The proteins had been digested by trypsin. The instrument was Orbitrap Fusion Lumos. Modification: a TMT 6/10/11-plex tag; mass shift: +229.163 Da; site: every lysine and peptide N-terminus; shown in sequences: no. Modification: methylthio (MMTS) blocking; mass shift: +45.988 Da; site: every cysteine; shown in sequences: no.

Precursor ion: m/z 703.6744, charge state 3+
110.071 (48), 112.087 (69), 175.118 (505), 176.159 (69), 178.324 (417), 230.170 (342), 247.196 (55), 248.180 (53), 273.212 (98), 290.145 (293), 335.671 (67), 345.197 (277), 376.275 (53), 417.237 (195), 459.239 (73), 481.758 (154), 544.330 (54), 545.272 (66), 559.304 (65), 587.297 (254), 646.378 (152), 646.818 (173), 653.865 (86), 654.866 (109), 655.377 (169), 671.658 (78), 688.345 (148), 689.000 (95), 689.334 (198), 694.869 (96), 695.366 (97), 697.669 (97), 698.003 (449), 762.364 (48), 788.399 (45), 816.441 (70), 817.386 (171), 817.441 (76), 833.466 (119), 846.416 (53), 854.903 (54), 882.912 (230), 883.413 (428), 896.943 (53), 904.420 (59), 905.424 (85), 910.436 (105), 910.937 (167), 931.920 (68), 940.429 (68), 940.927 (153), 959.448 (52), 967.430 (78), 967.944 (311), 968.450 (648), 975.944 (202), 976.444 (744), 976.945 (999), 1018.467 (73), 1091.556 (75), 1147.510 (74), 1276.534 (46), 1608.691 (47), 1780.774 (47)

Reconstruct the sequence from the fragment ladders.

Neutral precursor mass: 2108.001 Da, from m/z 703.6744 at charge 3+.

y fragments, read from the C-terminus, starting with one water and one proton (19.018):
y1 175.118: +156.100 = R
y2 290.145: +115.027 = tentatively D
y? 833.466: +543.321 = a mass that would fit K(+229.16) + W
y? 1091.556: +258.090 = tentatively E + E
Beyond the last y ion, up to the whole peptide (MH+): 1017.45 = a stretch of undetermined residues

b ions, from the N-terminus, starting at a proton (1.007):
b1 345.197: +344.190 = D with the terminal +229.16
b? 459.239: +114.042 = tentatively N, or G + G
b? 587.297: +128.058 = Q
b? 688.345: +101.048 = T
b? 817.386: +129.041 = E
b? 904.420: +87.034 = S
b? 1018.467: +114.047 = N
b? 1147.510: +129.043 = E

b 1147.510 plus y 833.466 differs from the neutral mass plus two protons by 129.04 = E

These singly charged ions give only part of the sequence: D<114.042>QTESNEE<543.321><115.027>R.

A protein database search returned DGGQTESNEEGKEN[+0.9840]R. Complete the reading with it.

Gap 114.042 -> GG (114.043)
Gap 543.321 -> GK[+229.1629]E (543.322)
Gap 115.027 -> N[+0.9840] (115.027)
Whole peptide: calculated 2108.002 Da, measured 2108.001.

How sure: very high
Peak labels:
mz,ion
175.118,y1
290.145,y2
833.466,y5
417.237,y5^2+
481.758,y6^2+
1091.556,y7
646.818,y9^2+
882.912,y14^2+
345.197,b1
459.239,b3
587.297,b4
688.345,b5
817.386,b6
904.420,b7
1018.467,b8
1147.510,b9
910.436,b13^2+
967.944,b14^2+
816.441,y5-NH3
559.304,a4
697.669,p-H2O^3+
698.003,p-NH3^3+
544.330,EGK internal
112.087,imm(R-NH3)
230.170,whole tag
883.413,y14^2+ isotope
910.937,b13^2+ isotope
968.450,b14^2+ isotope